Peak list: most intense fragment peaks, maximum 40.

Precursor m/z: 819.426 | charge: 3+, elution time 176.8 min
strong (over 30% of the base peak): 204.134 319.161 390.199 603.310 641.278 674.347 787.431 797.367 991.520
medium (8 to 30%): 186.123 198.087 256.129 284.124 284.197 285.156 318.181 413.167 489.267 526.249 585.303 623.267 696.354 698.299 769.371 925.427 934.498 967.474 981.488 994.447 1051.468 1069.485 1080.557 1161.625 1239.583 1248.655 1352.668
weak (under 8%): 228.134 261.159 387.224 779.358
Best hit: LGIPGEELDGVQSGIGFLANVADGK, probability 0.99
Modified residues: none | Chemical formula: C108H174N28O37 | Protein: Glutamate synthase, small subunit, putative (CT0282, Q8KFP0) | Position in protein: 222-246 | Organism: Chlorobaculum tepidum | Order not shown by the fragments: L1-I3, P4-E7, L8-G10, G24-K25
Identified fragments: {"991.520": "y10", "674.347": "y7", "390.199": "y4", "641.278": "PGEELD internal", "787.431": "y8", "603.310": "y6", "204.134": "y2", "319.161": "y3", "934.498": "y9", "413.167": "PGEE internal", "526.249": "PGEEL internal", "981.488": "b10", "1080.557": "b11", "284.124": "PGE internal", "1352.668": "b14", "1248.655": "y13", "489.267": "y5", "284.197": "b3", "318.181": "IGF internal", "1161.625": "y12", "285.156": "GVQ internal", "186.123": "y2-H2O", "585.303": "y6-H2O", "696.354": "b7", "228.134": "VQ internal", "261.159": "FL internal"}

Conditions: The sample derives from Chlorobaculum tepidum TLS. The protease here was trypsin. Peptide fragmentation: HCD.